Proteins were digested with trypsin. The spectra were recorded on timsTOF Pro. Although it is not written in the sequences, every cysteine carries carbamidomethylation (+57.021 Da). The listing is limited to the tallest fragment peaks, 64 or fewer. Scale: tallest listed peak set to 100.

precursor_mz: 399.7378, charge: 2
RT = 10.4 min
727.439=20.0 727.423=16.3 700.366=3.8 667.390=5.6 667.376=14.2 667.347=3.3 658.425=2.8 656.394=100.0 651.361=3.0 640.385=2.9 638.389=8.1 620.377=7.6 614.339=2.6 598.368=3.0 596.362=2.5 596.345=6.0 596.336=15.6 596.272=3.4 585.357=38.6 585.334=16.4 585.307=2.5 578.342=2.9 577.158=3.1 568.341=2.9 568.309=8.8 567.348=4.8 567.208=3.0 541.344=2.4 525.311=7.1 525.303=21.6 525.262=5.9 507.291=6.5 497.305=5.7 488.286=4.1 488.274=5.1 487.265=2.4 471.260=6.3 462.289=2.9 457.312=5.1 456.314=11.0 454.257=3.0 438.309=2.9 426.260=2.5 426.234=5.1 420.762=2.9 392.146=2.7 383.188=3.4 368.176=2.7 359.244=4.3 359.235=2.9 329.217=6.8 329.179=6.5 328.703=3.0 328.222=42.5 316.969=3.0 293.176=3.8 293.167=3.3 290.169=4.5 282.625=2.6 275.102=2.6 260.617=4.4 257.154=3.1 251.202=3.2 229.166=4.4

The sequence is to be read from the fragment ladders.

Precursor m/z 399.7378, charge 2+, neutral mass 797.461 Da.

The y-ion series, read from the C-terminus, with a start of 19.018 (water plus a proton):
y 328.222: +309.204 = a gap, not read here
y 456.314: +128.092 = K
y 585.357: +129.043 = E
y 656.394: +71.037 = A
y 727.439: +71.045 = A
Subtracting the last y ion from MH+: 71.03 = A

b ladder as read from the N-terminus, with a proton (1.007) as the base:
b 471.260: +470.253 = a gap, not read here
b 568.309: +97.049 = P
b 667.376: +99.067 = V
From the last b ion to the whole peptide (MH+, less water): 113.08 = L/I

Assigned peptide AAAEKPVL, theoretical mass 797.465 Da. Telling L from I takes more than these masses.

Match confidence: 0.99
Explained peaks: 328.22 = y3 | 456.31 = y4 | 585.36 = y5 | 656.39 = y6 | 328.70 = y6 2+ | 727.44 = y7 | 471.26 = b5 | 568.31 = b6 | 667.38 = b7 | 438.31 = y4-H2O | 567.35 = y5-H2O | 568.34 = y5-NH3 | 638.39 = y6-H2O | 329.18 = internal-AEK | 426.23 = internal-AEKP